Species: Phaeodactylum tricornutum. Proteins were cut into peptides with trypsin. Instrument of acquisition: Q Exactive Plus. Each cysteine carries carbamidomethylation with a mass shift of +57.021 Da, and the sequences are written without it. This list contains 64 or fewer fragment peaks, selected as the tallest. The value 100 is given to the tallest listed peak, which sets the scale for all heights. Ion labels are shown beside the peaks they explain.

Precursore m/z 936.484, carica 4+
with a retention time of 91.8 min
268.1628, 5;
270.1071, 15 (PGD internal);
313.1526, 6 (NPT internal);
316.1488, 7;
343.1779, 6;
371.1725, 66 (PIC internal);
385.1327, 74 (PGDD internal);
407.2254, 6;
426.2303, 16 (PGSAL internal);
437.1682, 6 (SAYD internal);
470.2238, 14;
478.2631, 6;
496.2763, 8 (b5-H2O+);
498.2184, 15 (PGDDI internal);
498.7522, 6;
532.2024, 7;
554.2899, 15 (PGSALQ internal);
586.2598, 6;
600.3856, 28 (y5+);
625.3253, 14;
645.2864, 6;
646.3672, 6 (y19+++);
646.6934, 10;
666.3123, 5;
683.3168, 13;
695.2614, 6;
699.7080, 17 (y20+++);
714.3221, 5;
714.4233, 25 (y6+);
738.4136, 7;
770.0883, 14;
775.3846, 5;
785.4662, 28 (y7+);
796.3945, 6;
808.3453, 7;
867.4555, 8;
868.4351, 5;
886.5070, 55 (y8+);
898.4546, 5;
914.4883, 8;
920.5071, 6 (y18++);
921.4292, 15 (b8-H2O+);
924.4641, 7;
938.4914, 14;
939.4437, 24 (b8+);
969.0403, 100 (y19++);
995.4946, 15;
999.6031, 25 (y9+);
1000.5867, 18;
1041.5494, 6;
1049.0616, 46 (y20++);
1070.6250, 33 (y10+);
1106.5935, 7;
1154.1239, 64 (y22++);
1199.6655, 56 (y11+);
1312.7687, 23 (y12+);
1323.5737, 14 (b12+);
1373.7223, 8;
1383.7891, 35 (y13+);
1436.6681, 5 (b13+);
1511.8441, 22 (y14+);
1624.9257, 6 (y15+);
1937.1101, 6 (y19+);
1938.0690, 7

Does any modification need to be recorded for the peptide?
None to report.

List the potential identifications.
ELLSAYDFPGDDIPICPGSALQAIEAITANPTVKR (confidence 0.99)